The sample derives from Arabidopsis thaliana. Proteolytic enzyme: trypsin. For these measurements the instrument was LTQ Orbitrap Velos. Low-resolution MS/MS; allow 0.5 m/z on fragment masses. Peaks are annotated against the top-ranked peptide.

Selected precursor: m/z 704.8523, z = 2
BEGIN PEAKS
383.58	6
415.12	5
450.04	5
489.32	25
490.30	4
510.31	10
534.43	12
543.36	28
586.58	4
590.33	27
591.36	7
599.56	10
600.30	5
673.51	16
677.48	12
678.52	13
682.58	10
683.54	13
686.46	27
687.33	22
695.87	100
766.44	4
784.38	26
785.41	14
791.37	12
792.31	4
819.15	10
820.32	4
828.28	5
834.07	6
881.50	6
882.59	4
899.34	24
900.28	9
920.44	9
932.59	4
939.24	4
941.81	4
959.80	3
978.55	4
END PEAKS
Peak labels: 489.32: y5, 490.30: y5 M+1, 510.31: b4, 534.43: y10-H2O++, 543.36: y10++, 590.33: y6, 591.36: y6 M+1, 695.87: precursor-H2O++, 766.44: y8-H2O, 784.38: y8, 785.41: y8 M+1, 791.37: a7, 881.50: y9-H2O, 882.59: y9-H2O M+1, 899.34: y9, 900.28: y9 M+1, 920.44: b8
Peptide matches: {"[-17.0265]-QVIWDGHTGSIGR": 0.99}
Modifications: cyclisation to pyroglutamate on the N-terminus | Share of listed intensity explained: 62% | Bonds covered: 5 of 12 | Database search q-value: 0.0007 | Neutral mass: 1407.690 Da | Order taken from the database: Q1-I3, G6-H7, G9-R13